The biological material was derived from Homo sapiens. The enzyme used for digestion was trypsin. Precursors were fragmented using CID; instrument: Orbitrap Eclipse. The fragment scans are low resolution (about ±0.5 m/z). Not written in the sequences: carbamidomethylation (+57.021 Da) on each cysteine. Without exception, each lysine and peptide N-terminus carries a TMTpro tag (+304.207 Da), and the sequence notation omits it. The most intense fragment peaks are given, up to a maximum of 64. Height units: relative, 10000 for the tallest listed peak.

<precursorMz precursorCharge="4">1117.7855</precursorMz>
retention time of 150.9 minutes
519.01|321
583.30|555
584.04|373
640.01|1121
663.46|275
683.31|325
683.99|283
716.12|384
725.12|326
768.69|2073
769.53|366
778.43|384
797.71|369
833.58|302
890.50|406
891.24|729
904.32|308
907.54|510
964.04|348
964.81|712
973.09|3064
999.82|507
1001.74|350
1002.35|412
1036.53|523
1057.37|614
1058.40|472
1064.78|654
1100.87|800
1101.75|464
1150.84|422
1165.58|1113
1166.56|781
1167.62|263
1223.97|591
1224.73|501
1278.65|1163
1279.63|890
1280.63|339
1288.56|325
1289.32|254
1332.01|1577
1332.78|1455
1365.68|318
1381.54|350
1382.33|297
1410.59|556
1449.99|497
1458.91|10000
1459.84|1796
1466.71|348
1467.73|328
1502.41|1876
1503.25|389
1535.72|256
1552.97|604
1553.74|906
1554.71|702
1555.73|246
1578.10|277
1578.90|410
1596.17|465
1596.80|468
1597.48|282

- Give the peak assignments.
  - y13^2+, 964.04
- y16^2+ +SDA, 1100.87
- y20^2+, 1332.01
- b3 +TQE, 663.46
- b4 +D, 778.43
- b5 +E, 907.54
- b6 +E, 1036.53
- b7 +E, 1165.58
- b8 +I, 1278.65
- b8^2+, 640.01
- b9 +S, 1365.68
- b10 +T, 1466.71
- b11 +S, 1553.74
- b11-18, 1535.72
- b7 isotope, 1166.56
- b8 isotope, 1279.63
- b10 isotope, 1467.73
- b11 isotope, 1554.71

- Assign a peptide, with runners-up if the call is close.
  TQEDEEEISTSPGVSEFVSDAFDACNLNQEDLRK (99%)

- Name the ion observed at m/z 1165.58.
  You are looking at b7 at m/z 1165.58, which corresponds to the first 7 residues (TQEDEEE), charge 1+.

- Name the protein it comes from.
  Synapse-associated protein 1 (SYAP1, Q96A49), residues 259 to 292.